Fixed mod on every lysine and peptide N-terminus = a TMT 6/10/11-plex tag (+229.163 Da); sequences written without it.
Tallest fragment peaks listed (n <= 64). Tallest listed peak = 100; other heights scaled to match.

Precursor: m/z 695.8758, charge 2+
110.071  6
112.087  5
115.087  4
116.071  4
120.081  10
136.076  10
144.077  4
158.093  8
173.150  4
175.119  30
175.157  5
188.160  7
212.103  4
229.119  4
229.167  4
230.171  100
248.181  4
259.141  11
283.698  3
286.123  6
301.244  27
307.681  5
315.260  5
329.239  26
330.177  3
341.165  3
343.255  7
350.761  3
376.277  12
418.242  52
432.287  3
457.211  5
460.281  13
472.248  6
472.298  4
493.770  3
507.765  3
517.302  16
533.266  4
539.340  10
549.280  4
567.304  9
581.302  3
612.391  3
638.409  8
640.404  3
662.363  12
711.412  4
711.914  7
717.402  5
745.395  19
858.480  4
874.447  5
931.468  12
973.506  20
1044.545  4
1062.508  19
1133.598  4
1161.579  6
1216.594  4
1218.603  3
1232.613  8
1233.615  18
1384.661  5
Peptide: VMGPMLDAATR, probability 99%
Elemental formula: C56[13C]4H104N15[15N]O17S2
Calculated monoisotopic mass: 1389.7311 Da
Bond coverage: 8 of 10
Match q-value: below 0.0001
Organism: Homo sapiens
Marked peaks: 230.171: tag ion | 418.242: y4 | 175.119: y1 | 301.244: a1 | 329.239: b1 | 973.506: b7 | 1062.508: y10 | 745.395: b5 | 517.302: b3 | 460.281: b2 | 931.468: y9 | 259.141: y2-NH3 | 158.093: y1-NH3 | 286.123: internal MGP | 874.447: y8 | 457.211: internal PMLD | 112.087: R-NH3 immonium | 717.402: a5 | 1044.545: b8 | 229.119: internal LD | 533.266: y5 | 858.480: b6 | 330.177: y3-NH3 | 432.287: a2

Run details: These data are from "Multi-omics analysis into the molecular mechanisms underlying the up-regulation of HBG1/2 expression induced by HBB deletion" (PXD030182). Taxon: Homo sapiens. The sample: strain: HUDEP2; material: cells; mixed conditions: wild type and HBB knockout. Peptides were generated by digestion with trypsin. Spectra were recorded on LTQ Orbitrap using HCD fragmentation.